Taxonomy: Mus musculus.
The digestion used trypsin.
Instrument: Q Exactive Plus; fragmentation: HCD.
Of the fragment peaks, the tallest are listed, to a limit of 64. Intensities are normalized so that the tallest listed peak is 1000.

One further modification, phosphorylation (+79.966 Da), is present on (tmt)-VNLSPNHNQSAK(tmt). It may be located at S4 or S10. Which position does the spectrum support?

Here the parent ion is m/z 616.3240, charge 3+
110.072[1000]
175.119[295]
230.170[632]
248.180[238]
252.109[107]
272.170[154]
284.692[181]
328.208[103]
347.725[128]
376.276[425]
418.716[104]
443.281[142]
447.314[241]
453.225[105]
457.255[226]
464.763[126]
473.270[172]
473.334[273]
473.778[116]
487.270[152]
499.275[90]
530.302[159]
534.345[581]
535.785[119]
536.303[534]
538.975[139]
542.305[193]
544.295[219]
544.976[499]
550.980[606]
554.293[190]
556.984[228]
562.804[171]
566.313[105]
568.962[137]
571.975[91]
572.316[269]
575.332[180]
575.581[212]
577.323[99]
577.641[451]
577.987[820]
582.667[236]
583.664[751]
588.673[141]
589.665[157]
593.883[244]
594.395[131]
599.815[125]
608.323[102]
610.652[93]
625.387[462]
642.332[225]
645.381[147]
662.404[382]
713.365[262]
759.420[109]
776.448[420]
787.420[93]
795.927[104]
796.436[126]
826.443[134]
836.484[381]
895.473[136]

The site is S4, that is, (tmt)-VNLS(ph)PNHNQSAK(tmt). With the modification on S4 there is a fit to y_3 at 534.345, y_4 at 662.404 and y_5 at 776.448; with it on S10 there is not.

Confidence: 99%
Annotation: 110.072 (imm. H), 230.170 (intact tag), 376.276 (y_1), 443.281 (b_2), 447.314 (y_2), 457.255 (y_6^2), 487.270 (b_7-H3PO4^2), 534.345 (y_3), 544.295 (b_8-H3PO4^2), 554.293 (y_8-NH3^2), 562.804 (y_8^2), 583.664 (p-H3PO4^3), 608.323 (b_9-H3PO4^2), 610.652 (p-NH3^3), 625.387 (b_4-H3PO4), 645.381 (y_4-NH3), 662.404 (y_4), 759.420 (y_5-NH3), 776.448 (y_5), 836.484 (b_6-H3PO4)